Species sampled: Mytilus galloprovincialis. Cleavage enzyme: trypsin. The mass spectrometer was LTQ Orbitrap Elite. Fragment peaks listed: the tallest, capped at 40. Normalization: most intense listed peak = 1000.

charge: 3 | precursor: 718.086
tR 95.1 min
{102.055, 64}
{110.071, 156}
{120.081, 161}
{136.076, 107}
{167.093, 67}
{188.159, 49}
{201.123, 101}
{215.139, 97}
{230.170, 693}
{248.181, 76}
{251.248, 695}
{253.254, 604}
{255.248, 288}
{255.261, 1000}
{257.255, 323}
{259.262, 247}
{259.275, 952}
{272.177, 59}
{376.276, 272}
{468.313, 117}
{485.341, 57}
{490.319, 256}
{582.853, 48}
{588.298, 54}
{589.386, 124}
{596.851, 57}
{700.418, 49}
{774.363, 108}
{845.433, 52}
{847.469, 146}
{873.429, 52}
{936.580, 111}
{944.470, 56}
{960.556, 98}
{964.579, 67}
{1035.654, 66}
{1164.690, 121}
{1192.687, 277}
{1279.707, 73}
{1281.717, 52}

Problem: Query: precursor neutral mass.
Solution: By the relation M = (m/z − 1.00728) × 3, M is 2151.236 Da.

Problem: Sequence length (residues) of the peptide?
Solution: Number of residues: 15.

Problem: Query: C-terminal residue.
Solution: K (lysine).

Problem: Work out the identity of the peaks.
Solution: E immonium (102.055); whole tag (230.170); y1 (376.276); b2-NH3 (468.313); b2 (485.341); y2 (490.319); y3 (589.386); b9++ (596.851); y4-H2O (700.418); y5 (847.469); a7 (936.580); y6 (960.556); b7 (964.579); a9 (1164.690); b9 (1192.687)

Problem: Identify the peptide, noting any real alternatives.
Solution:
* (+229.16)-VRPPPSTVEIEEVNK(+229.16) (high, 99%)

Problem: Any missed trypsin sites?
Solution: Zero.

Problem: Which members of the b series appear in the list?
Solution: b2, b7 and b9.

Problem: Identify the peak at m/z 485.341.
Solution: The m/z 485.341 peak is b2, meaning the first 2 residues (VR), charge 1+.

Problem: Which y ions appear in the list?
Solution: y1, y2, y3, y5 and y6.